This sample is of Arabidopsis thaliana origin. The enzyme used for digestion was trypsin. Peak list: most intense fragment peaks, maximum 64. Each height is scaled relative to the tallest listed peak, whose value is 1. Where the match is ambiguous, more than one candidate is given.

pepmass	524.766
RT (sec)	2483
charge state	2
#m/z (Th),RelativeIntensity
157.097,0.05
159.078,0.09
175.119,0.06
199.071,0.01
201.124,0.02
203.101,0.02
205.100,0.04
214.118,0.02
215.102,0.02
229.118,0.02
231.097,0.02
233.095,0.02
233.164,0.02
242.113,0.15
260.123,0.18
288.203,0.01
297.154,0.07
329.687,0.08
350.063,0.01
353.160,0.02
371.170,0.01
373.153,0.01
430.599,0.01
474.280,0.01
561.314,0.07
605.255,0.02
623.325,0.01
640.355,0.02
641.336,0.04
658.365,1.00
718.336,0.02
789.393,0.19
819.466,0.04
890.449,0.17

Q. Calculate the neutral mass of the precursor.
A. 1047.517 Da, i.e. (m/z − 1.00728) × 2.

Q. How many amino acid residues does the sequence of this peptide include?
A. It contains 9 residues.

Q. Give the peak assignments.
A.
175.119  y1 +R
288.203  y2 +I
474.280  y3 +W
561.314  y4 +S
658.365  y5 +P
329.687  y5++
890.449  y7 +TM
159.078  b2 +SA
260.123  b3 +T
640.355  y5-H2O
641.336  y5-NH3
242.113  b3-H2O
373.153  b4-H2O
205.100  TM-CO internal
233.095  TM internal
353.160  PSW-H2O internal
371.170  PSW internal

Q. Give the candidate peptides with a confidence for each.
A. SATMPSWIR (prob. 99%)

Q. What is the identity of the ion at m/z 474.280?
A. The peak at m/z 474.280 is assigned to y3, which represents the last 3 residues (WIR), charge 1+.

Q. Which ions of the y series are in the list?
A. y1, y2, y3, y4, y5 and y7.

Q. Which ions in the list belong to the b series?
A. b2 and b3.